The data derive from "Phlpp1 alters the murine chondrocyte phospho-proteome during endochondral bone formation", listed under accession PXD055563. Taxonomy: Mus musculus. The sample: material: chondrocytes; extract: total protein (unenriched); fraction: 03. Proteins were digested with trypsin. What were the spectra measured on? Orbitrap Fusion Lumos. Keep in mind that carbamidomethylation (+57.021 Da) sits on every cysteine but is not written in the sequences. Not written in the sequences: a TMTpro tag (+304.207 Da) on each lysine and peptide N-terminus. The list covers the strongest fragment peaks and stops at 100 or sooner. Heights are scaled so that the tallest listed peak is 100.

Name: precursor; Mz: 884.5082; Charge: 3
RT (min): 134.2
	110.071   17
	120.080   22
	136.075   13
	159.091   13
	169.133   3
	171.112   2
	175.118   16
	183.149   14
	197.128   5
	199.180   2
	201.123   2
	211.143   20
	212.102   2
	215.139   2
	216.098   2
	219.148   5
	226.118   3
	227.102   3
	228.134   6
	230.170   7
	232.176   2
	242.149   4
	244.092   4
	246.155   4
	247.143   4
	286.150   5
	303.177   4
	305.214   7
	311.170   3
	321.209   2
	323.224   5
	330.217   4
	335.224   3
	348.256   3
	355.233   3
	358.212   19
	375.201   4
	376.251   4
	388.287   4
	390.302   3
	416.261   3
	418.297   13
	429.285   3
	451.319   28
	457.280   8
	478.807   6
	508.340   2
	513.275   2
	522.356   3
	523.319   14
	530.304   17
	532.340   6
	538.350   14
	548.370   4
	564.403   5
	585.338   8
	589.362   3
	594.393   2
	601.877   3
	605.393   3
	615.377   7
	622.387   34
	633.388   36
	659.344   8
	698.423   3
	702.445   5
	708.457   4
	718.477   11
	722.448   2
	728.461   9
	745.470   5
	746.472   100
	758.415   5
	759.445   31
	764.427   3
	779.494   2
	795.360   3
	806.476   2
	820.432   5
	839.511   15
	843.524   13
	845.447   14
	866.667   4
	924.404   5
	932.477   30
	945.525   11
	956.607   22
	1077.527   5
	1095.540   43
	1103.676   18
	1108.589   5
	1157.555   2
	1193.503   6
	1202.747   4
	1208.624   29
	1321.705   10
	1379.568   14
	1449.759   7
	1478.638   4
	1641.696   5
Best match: LNTIPLFVQLLYSSVENIQR
Match confidence: 0.99
Elemental formula: C116[13C]7H200N28[15N]2O34 | Calculated mass: 2650.5019 Da | Precursor mass error: +0.3 ppm | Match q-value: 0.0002 | Species: Mus musculus | Neutral mass: 2650.503 Da
What each peak is:
120.080 → Imm-F
136.075 → Imm-Y
175.118 → y1
183.149 → internal IP-CO
197.128 → internal TI-H2O
211.143 → internal IP
215.139 → internal TI
216.098 → internal NT
219.148 → internal FV-CO
228.134 → internal VQ
242.149 → internal QL
244.092 → internal EN
247.143 → internal FV
286.150 → y2-NH3
303.177 → y2
305.214 → cleaved tag
355.233 → internal QLL
358.212 → internal PLF
375.201 → internal FVQ
390.302 → a1
416.261 → y3
418.297 → b1
457.280 → internal PLFV
513.275 → y4-NH3
530.304 → y4
532.340 → b2
585.338 → internal PLFVQ
605.393 → a3
615.377 → b3-H2O
633.388 → b3
659.344 → y5
698.423 → internal PLFVQL
718.477 → a4
728.461 → b4-H2O
746.472 → b4
758.415 → y6
843.524 → b5
845.447 → y7
932.477 → y8
956.607 → b6
1077.527 → y9-H2O
1095.540 → y9
1103.676 → b7
1202.747 → b8
1208.624 → y10
1321.705 → y11
1449.759 → y12